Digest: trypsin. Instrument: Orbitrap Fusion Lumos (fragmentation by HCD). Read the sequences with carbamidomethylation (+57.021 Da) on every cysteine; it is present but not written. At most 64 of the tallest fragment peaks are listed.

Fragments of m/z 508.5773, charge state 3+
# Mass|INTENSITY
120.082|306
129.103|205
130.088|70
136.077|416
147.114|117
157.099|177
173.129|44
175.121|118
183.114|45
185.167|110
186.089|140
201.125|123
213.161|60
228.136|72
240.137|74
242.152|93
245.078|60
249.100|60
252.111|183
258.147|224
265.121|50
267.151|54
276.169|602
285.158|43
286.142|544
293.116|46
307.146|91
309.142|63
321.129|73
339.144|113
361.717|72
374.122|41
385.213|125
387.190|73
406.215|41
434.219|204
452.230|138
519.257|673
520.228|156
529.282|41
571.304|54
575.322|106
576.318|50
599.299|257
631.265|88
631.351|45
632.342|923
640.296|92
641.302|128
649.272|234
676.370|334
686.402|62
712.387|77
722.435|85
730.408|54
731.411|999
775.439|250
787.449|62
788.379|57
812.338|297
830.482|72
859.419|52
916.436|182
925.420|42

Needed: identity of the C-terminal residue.
Lysine, K.

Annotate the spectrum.
  136.077 immonium Y
  120.082 immonium F
  812.338 y6
  599.299 b5
  649.272 y5
  258.147 y2-H2O
  129.103 y1-H2O
  434.219 b4-H2O
  252.111 b2
  520.228 y4
  452.230 b4
  147.114 y1
  339.144 b3
  631.265 y5-H2O
  712.387 b6
  387.190 y3-H2O
  321.129 b3-H2O
  130.088 y1-NH3
  571.304 a5
  925.420 y7
  374.122 int. EDE

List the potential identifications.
{"NHSIFLYEDEEK": "99%"}

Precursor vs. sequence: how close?
Error +10.5 ppm vs. calculated m/z 508.5719.

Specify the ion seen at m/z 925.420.
The identity of the m/z 925.420 peak is y7: the last 7 residues (LYEDEEK), charge 1+.